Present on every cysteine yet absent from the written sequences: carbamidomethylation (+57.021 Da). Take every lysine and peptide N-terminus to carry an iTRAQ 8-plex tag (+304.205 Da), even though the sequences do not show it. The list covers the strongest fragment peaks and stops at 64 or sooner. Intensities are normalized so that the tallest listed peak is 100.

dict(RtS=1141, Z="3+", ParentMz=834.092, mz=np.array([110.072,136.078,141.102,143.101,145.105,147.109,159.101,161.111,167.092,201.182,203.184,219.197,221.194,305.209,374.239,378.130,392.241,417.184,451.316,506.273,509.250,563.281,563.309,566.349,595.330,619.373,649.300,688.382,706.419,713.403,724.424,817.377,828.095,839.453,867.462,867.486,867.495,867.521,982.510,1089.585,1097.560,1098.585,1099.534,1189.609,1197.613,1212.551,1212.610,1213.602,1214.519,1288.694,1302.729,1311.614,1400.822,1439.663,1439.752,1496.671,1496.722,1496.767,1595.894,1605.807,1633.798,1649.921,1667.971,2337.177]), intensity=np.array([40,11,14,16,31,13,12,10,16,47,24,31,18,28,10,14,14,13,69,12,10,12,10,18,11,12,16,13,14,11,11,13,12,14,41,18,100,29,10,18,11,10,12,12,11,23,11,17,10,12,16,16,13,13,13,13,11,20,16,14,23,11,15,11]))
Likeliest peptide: SNLSEFDDVQGHPGFDK
Confidence: very strong
Other possibilities: none close
Formula: C96[13C]14H166N28[15N]2O36
Theoretical neutral mass: 2499.2491 Da
Intensity explained: 33%
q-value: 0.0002
Source protein: 2-oxoglutarate dehydrogenase, mitochondrial (Ahy_A04g017206, A0A445DAD3)
Stretches of unproven order: N2-L3, S4-F6, Q10-G11, P13-G14
Marked peaks: 110.072 [Imm-H]; 305.209 [whole tag]; 378.130 [int. FDD]; 392.241 [b1+]; 451.316 [y1+]; 566.349 [y2+]; 619.373 [b3+]; 688.382 [b4-H2O+]; 713.403 [y3+]; 817.377 [b12++]; 828.095 [p-H2O+++]; 867.486 [y5+]; 982.510 [b6+]; 1097.560 [b7+]; 1189.609 [y8+]; 1212.551 [b8+]; 1288.694 [y9+]; 1311.614 [b9+]; 1496.722 [b11+]; 1633.798 [b12+]

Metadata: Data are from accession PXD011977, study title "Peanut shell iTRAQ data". Origin (species): Arachis hypogaea. Recorded for this sample: run type: fraction series; material: shell; extract: high-pH reversed-phase peptide fraction; itraq channels: mixed treatment conditions. The peptides result from digestion with trypsin. Instrument for these spectra: TripleTOF 5600.